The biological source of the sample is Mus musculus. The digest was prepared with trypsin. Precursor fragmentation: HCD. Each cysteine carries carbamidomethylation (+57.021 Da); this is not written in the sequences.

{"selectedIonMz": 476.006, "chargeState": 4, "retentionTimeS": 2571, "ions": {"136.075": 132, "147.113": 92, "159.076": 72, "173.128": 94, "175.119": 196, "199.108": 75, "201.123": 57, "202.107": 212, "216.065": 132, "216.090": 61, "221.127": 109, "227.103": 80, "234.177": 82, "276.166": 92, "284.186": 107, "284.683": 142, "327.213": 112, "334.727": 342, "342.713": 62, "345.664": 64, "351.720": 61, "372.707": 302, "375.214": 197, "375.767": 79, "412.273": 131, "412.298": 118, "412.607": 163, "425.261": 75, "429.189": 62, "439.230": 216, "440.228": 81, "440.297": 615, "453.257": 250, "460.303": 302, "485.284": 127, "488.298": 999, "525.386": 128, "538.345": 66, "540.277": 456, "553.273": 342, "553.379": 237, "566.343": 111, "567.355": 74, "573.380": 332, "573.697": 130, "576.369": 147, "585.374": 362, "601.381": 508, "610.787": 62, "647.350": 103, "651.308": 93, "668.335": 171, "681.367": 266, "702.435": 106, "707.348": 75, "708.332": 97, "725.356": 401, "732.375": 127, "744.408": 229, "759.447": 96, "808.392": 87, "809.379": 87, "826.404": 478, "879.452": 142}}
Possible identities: {"RVALLQDPEFYEHRK": "99%"}
Modifications: none; Monoisotopic mass: 1899.9955 Da; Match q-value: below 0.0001; Neutral mass: 1899.995 Da; Order not fixed by the main ion series: R1-A3, P8-E9, Y11-R14
What each peak is:
y1	147.113
y5	732.375
y6	879.452
y6++	440.228
y8++	553.273
y9++	610.787
b3	327.213
b4	440.297
b5	553.379
a5	525.386
imm Y	136.075
Apparently also in the isolation window: RAFIITGQTYTR (3+), giving y1 175.119, y2 276.166, b3 375.214, y3 439.230, b4 488.298, y4 540.277, b5 601.381, y5 668.335, y6 725.356, b7 759.447, y7 826.404